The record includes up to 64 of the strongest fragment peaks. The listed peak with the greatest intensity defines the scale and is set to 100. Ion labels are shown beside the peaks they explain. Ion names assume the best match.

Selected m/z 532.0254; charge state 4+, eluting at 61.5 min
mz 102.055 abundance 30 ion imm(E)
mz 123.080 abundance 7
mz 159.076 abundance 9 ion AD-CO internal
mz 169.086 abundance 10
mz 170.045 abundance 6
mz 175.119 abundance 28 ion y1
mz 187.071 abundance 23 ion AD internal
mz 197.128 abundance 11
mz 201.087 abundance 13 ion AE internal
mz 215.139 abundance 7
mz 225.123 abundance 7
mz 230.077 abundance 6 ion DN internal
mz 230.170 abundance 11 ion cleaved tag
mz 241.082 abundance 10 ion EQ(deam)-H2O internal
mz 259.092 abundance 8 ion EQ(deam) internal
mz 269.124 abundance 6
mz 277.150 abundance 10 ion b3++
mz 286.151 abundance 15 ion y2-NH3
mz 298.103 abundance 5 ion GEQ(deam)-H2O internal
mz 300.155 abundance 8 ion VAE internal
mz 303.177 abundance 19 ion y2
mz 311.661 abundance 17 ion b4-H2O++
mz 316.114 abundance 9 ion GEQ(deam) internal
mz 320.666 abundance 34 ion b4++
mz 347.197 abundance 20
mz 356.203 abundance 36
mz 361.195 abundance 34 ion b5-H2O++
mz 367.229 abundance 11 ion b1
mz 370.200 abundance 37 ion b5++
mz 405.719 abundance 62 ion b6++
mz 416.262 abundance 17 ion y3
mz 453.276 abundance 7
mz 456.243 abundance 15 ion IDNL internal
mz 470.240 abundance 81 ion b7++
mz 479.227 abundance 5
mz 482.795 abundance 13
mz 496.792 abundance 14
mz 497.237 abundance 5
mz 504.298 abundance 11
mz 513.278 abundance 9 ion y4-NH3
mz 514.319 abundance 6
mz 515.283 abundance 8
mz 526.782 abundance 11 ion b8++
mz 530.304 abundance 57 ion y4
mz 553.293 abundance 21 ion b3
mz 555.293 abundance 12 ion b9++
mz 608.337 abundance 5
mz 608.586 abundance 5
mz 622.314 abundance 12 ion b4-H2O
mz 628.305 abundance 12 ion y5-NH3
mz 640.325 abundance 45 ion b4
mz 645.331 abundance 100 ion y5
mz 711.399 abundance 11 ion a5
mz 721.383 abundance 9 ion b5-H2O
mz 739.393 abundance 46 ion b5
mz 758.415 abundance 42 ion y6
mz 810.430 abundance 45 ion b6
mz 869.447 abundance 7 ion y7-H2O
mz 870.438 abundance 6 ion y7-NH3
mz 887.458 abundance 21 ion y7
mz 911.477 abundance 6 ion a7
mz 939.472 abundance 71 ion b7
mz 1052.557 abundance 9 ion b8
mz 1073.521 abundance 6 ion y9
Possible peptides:
  (tmt)-HADSVAELGEQ(deam)IDNLQR | 98%
Modifications: a TMT 6/10/11-plex tag on the N-terminus and deamidation on Q11
Molecular formula: C86[13C]4H146N25[15N]O33
Calculated mass: 2124.0650 Da
Precursor mass error: +3.5 ppm
Matched intensity: 85%
Cleavages seen: 15 of 16

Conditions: The biological source of the sample is Mus musculus. The proteins were cleaved with trypsin. Tandem mass spectra were obtained on Orbitrap Fusion Lumos.